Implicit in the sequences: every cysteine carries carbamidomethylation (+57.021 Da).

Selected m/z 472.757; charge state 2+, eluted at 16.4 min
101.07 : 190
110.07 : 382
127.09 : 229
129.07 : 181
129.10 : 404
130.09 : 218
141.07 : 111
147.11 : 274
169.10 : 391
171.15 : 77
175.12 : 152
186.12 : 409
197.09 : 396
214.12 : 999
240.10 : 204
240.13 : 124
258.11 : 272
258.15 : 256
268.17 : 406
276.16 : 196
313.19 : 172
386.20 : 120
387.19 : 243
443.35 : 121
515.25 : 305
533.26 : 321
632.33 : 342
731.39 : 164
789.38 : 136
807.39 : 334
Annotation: imm(Q) 101.07, y1-H2O 129.10, y1-NH3 130.09, y1 147.11, a2 186.12, b2-NH3 197.09, b2 214.12, internal EQ-H2O 240.10, internal EQ 258.11, y2-H2O 258.15, y2 276.16, b3 313.19, y3-H2O 386.20, y3-NH3 387.19, y4-H2O 515.25, y4 533.26, y5 632.33, y6 731.39
Candidate: VNVVEQEK
Confidence in the match: 99%
PTMs: none
Theoretical neutral mass: 943.4975 Da
Bond coverage: 5 of 7
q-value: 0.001

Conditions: Species: Mus musculus. Plantaris tendon proteins extracted with 4 M guanidine-HCl; soluble fraction digested with trypsin on StrataClean resin after DTT reduction and iodoacetamide alkylation; nano LC-MS/MS on Ultimate 3000 coupled to Q Exactive. Recorded for this sample: material: plantaris tendon; genotype: scleraxis mutant; treatment: mechanical overload; time: 7 days overload; extract: 4 M guanidine-HCl soluble fraction. Proteins were cut into peptides with trypsin. Mass spectrometer: Q Exactive.